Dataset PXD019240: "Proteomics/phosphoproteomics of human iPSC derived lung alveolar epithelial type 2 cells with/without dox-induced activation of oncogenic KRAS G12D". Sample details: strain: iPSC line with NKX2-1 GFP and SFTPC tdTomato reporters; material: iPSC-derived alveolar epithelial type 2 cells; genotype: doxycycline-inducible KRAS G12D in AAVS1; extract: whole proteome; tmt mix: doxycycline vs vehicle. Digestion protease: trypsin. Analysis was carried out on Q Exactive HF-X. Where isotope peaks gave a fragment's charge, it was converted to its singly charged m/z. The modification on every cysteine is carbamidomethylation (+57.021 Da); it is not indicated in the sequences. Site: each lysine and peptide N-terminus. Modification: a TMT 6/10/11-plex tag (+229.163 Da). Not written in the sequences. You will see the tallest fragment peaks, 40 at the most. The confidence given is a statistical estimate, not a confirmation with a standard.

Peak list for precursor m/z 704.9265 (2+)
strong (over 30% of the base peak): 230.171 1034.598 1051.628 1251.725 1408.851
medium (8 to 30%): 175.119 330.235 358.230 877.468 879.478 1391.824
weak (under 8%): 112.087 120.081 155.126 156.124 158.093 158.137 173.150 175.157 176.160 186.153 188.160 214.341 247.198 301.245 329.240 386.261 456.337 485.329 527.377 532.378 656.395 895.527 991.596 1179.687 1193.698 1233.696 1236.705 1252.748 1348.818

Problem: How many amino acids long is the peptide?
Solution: Residues: 7.

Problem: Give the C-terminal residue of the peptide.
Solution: Arginine, written R.

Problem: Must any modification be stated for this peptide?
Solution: No modifications to list.

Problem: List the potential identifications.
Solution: QPFFQKR (85%)

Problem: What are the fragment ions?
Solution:
112.087: R-NH3 immonium
120.081: F immonium
158.093: y1-NH3
175.119: y1
230.171: intact tag
330.235: a1
358.230: b1
532.378: y2
1034.598: y6-NH3
1051.628: y6
1408.851: prec

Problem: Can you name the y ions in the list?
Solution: y1, y2 and y6.

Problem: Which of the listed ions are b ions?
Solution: b1.

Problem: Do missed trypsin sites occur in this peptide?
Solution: The peptide has 1, after K6.

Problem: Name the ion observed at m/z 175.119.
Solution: You are looking at y1 at m/z 175.119, which corresponds to the last residue (R), charge 1+.